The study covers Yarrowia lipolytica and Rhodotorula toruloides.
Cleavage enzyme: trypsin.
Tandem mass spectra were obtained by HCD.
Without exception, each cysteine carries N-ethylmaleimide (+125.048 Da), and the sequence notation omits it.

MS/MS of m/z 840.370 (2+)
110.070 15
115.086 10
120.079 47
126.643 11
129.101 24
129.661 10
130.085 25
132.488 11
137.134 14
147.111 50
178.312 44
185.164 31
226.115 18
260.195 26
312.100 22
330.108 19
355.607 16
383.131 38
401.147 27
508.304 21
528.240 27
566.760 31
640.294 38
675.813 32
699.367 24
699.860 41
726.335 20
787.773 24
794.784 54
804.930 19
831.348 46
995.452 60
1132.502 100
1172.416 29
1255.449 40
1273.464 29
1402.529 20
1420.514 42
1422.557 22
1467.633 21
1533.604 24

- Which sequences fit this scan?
  CTAFHDNEETFLK
Posterior probability: 99%
Close rivals: n/a

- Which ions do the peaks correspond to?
  y(1) 147.111, y(2) 260.195, y(4) 508.304, y(8) 995.452, y(9) 1132.502, y(9)++ 566.760, y(10)++ 640.294, y(11)++ 675.813, y(12)++ 726.335, b(2) 330.108, b(3) 401.147, b(9) 1172.416, b(10) 1273.464, b(11) 1420.514, b(12) 1533.604, y(1)-H2O 129.101, y(1)-NH3 130.085, b(2)-H2O 312.100, b(3)-H2O 383.131, b(10)-H2O 1255.449, b(11)-H2O 1402.529, prec-H2O++ 831.348, imm(H) 110.070, imm(F) 120.079

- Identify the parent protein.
  Albumin (ALB, P02768, Homo sapiens), residues 148 to 160.

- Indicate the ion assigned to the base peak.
  You are looking at y(9) at m/z 1132.502, which corresponds to the last 9 residues (HDNEETFLK), charge 1+.

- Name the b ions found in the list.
  b2, b3, b9, b10, b11 and b12.